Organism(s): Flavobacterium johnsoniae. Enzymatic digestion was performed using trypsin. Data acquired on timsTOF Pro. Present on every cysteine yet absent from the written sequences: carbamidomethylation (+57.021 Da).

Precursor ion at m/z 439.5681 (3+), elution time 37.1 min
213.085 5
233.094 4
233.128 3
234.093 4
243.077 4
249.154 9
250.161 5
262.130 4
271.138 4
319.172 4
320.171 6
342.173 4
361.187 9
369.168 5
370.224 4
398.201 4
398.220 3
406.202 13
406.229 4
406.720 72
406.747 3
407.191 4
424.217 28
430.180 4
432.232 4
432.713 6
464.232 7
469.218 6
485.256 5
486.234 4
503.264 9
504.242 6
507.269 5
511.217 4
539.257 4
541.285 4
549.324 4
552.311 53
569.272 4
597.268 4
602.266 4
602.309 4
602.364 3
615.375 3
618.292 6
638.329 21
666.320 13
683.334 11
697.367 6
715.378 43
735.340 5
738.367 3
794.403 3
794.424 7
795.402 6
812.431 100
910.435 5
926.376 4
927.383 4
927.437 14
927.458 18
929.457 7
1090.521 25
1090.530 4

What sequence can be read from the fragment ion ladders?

Precursor neutral mass is 1315.682 Da (m/z 439.5681, charge state 3+).

Take water plus a proton (19.018) as the start and read the y series from the C-terminus:
y(n) 424.217: +405.199 = a gap, left open
y(n) 552.311: +128.094 = K
y(n) 715.378: +163.067 = Y
y(n) 812.431: +97.053 = P
y(n) 927.458: +115.027 = D
y(n) 1090.521: +163.063 = Y
Taking the last y ion from MH+ leaves 226.17 = a mass that would fit L/I + L/I

Combined: [226.17]YDPYK[405.199]. These steps give only the mass of each gap.

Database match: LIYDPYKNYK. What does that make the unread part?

- LI: calculated 226.168, observed 226.17
- NYK: calculated 405.201, observed 405.199
Total: 1315.681 Da calculated, 1315.682 Da from the precursor.

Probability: 0.99
Fragment ions: y6 at 812.431, y6++ at 406.720, y4 at 552.311, y5 at 715.378, y3 at 424.217, y8 at 1090.521, y7 at 927.458, int. PYKN at 503.264, y7++ at 464.232, int. DPYK at 504.242, y6-NH3 at 795.402, y7-NH3 at 910.435, int. DP at 213.085, y3-NH3 at 407.191, int. YKNY at 569.272, y6-NH3++ at 398.201